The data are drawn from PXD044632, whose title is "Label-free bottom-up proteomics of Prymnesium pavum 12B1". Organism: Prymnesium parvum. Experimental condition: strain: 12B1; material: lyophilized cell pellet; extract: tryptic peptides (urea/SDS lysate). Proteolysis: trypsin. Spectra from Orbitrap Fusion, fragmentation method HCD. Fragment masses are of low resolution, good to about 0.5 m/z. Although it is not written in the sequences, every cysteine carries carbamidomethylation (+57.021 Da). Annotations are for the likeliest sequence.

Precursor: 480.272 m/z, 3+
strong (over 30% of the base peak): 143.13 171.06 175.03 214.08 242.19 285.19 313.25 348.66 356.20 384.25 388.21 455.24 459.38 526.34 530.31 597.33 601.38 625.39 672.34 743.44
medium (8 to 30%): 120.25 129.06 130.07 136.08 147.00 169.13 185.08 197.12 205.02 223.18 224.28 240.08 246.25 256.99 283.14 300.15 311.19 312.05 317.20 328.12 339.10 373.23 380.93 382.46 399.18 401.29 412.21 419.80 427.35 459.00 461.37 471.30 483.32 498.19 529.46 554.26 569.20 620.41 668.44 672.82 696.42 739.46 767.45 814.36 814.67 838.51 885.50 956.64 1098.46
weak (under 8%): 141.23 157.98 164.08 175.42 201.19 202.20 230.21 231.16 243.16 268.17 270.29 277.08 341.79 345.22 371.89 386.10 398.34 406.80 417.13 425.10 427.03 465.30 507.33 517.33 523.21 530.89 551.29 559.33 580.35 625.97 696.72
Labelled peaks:
- y1 +R, 175.03
- y2 +A, 246.25
- y3 +A, 317.20
- y4 +A, 388.21
- y5 +A, 459.38
- y5²⁺, 230.21
- y6 +A, 530.31
- y7 +A, 601.38
- y8 +A, 672.34
- y9 +A, 743.44
- y10 +A, 814.36
- y11 +A, 885.50
- y12 +A, 956.64
- y14 +AA, 1098.46
- b2 +VA, 171.06
- b3 +A, 242.19
- b5 +VA, 412.21
- b6 +A, 483.32
- b7 +A, 554.26
- b8 +A, 625.39
- b9 +A, 696.42
- b9²⁺, 348.66
- b10 +A, 767.45
- b10²⁺, 384.25
- b11 +A, 838.51
- b11²⁺, 419.80
- b12²⁺ +A, 455.24
- b14²⁺ +AA, 526.34
- b16²⁺ +AA, 597.33
- y3-NH3, 300.15
- b6-H2O, 465.30
- b14-H2O²⁺, 517.33
- a2, 143.13
- a3, 214.08
- a4 or b8²⁺, 313.25
Hits:
#1 VAAVAAAAAAAAAAAAAR - firm
PTMs: none
Chemical formula: C61H107N21O19
Calculated monoisotopic mass: 1437.8052 Da
Bond coverage: 16 of 17
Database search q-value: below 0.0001
Measured neutral mass: 1437.794 Da
Order taken from the database: V1-A2